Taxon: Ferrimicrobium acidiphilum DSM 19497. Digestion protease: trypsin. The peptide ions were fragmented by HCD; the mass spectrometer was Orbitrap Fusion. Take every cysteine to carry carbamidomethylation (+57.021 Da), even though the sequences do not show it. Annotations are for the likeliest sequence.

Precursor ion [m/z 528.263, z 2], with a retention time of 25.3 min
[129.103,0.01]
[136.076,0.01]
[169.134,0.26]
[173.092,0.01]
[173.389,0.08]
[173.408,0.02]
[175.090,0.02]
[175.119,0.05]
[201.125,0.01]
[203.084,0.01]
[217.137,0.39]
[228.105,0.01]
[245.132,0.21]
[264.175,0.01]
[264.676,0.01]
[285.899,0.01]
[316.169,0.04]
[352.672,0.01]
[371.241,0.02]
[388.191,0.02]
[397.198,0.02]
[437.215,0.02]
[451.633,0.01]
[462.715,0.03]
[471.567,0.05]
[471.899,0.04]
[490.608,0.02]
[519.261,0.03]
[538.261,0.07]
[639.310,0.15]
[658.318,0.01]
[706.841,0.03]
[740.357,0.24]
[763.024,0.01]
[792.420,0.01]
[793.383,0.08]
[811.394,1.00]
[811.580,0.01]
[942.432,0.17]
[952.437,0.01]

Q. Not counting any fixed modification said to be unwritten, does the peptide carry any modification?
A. No modifications to list.

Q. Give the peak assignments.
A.
175.119,y(1)+
437.215,y(3)+
538.261,y(4)+
639.310,y(5)+
740.357,y(6)+
811.394,y(7)+
942.432,y(8)+
245.132,b(2)+
316.169,b(3)+
793.383,y(7)-H2O+
397.198,y(7)-H2O++
462.715,y(8)-H2O++
217.137,a(2)+
519.261,prec-H2O++
173.092,internal AT
175.090,internal MA-CO
203.084,internal MA

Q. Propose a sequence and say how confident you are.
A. LMATTTFDR
Assignment confidence: 99%

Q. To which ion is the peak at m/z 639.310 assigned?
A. m/z 639.310 represents y(5)+, namely the last 5 residues (TTFDR), charge 1+.